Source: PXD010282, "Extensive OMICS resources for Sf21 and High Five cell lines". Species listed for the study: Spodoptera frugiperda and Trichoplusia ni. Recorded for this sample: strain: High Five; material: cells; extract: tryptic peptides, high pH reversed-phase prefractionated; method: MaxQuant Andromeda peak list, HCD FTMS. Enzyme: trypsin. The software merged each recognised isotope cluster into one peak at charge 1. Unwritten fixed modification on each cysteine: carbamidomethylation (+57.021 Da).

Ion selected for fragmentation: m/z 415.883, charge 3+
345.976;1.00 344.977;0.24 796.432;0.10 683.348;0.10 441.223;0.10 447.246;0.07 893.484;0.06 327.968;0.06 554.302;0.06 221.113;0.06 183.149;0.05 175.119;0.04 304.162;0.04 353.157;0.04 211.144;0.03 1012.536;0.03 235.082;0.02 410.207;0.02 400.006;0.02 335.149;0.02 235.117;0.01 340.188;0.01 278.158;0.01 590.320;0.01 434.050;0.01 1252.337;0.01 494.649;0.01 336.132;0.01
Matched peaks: y1 +R at 175.119, y2 +E at 304.162, y3 +H at 441.223, y3++ at 221.113, y4 +I at 554.302, y5 +E at 683.348, y6 +L at 796.432, y7 +P at 893.484, y7++ at 447.246, b3 +TNH at 353.157, y8-H2O at 1012.536, b3-H2O at 335.149, b3-NH3 at 336.132, prec-NH3+++ at 410.207, int. PLE at 340.188
Putative peptide: TNHPLEIHER
Match confidence: 0.99
Modified residues: none; Formula: C53H84N18O17; Bonds covered: 7 of 9; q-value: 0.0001; Species: Trichoplusia ni; Order taken from the database: T1-H3